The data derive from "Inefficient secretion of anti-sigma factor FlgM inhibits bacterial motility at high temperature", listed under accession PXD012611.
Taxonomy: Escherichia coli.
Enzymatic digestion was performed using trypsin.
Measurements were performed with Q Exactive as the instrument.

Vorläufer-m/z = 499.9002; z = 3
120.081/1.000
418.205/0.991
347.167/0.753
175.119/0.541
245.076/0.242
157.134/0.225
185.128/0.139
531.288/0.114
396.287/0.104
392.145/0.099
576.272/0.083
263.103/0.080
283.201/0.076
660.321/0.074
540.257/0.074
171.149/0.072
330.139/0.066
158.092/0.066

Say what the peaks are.
175.119 -> y(1) +R; 347.167 -> y(3) +GD; 418.205 -> y(4) +A; 531.288 -> y(5) +L; 660.321 -> y(6) +E; 185.128 -> b(2) +LA; 576.272 -> b(5) +FDE; 158.092 -> y(1)-17; 330.139 -> y(3)-17; 157.134 -> a(2); 245.076 -> int DE; 263.103 -> int FD; 392.145 -> int FDE; 120.081 -> imm F

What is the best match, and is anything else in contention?
LAFDEFDELAGDR [near certain, 99%]

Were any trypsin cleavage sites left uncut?
None were missed.

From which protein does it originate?
Acetyl-coenzyme A carboxylase carboxyl transferase subunit alpha (accA, P0ABD6), residues 81 to 93.

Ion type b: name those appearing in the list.
b2 and b5.

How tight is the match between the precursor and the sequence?
The theoretical value, m/z 499.9001, yields a relative error of +0.3 ppm.